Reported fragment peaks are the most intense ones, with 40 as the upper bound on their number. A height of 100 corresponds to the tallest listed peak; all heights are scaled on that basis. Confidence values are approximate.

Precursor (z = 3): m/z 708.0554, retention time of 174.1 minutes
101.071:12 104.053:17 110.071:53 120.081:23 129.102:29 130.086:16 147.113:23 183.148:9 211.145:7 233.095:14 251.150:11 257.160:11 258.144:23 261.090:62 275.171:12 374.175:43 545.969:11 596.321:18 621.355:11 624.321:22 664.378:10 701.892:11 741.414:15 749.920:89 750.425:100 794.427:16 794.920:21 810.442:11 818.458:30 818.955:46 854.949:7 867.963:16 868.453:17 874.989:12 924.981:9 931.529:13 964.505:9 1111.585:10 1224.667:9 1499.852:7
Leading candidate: MELLHPLGRDSPIAGFLQK
Match confidence: very likely, 90%
PTMs: none
Formula: C96H156N26O26S
Calculated monoisotopic mass: 2121.1405 Da
Backbone bonds with an ion: 9 of 18
Precursor neutral mass: 2121.144 Da
Peak assignments:
mz,ion
101.071,Q immonium
104.053,M immonium
110.071,H immonium
120.081,F immonium
129.102,y1-H2O
130.086,y1-NH3
147.113,y1
183.148,internal-PL-CO
211.145,internal-PL
233.095,a2
251.150,internal-LH
257.160,y2-H2O
258.144,y2-NH3
261.090,b2
275.171,y2
374.175,b3
596.321,a5
624.321,b5
664.378,y18(3+)
741.414,y14-NH3(2+)
749.920,y14(2+)
750.425,y14(2+) iso1
794.427,b15(2+)
818.458,y15(2+)
818.955,y15(2+) iso1
867.963,b16(2+)
874.989,y16(2+)
931.529,y17(2+)

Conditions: The sample is from Homo sapiens. Conditions of this sample: method: Q Exactive, LC-MS/MS. Proteolysis: trypsin. Acquired with HCD fragmentation.